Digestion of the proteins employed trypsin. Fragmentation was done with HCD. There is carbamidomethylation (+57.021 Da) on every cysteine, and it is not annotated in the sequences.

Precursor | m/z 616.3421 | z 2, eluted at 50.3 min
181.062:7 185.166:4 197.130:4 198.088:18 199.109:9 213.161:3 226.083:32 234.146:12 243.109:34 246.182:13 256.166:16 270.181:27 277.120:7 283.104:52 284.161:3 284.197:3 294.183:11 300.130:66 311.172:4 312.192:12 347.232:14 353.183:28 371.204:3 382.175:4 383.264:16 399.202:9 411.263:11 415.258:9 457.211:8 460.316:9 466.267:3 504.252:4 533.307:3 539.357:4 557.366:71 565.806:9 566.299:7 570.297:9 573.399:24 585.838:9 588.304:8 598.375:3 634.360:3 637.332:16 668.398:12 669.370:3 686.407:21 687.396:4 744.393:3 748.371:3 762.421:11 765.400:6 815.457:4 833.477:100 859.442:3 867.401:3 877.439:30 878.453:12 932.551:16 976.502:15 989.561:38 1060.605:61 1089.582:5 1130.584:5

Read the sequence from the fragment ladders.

Precursor m/z = 616.3421, charge = 2+, neutral mass = 1230.670 Da.

From a start of water plus a proton (19.018), the y ions read from the C-terminal end:
y2 246.182: +227.164 = a gap consistent with K + V
y4 460.316: +214.134 = a gap consistent with L/I + T
y5 557.366: +97.050 = P
y6 686.407: +129.041 = E
y7 833.477: +147.070 = F
y8 932.551: +99.074 = V
y9 989.561: +57.010 = G
y10 1060.605: +71.044 = A
Taking the last y ion from MH+ leaves 171.07 = a gap consistent with G + N

Reading from the N-terminal end, the b series starts at a proton (1.007):
b2 243.109: +242.102 = a gap consistent with N + Q
b3 300.130: +57.021 = G
b4 399.202: +99.072 = V

These singly charged ions give only part of the sequence: (171.07 Da)AGVFEP(214.134 Da)(227.164 Da).

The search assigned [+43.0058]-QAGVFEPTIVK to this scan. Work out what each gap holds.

171.07 Da is [+43.0058]-Q, whose residues add up to 171.064.
214.134 Da is TI, whose residues add up to 214.132.
227.164 Da is VK, whose residues add up to 227.163.
Calculated mass 1230.661 Da; observed 1230.670 Da.

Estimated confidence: secure, 99%
What each peak is:
185.166  internal-IV-CO
199.109  internal-PT
213.161  internal-IV
226.083  b2-NH3
243.109  b2
246.182  y2
270.181  y5-H2O^2
277.120  internal-FE
283.104  b3-NH3
294.183  internal-PTI-H2O
300.130  b3
312.192  internal-PTI
371.204  a4
382.175  b4-NH3
399.202  b4
411.263  internal-PTIV
460.316  y4
539.357  y5-H2O
557.366  y5
668.398  y6-H2O
669.370  y6-NH3
686.407  y6
815.457  y7-H2O
833.477  y7
932.551  y8
989.561  y9
1060.605  y10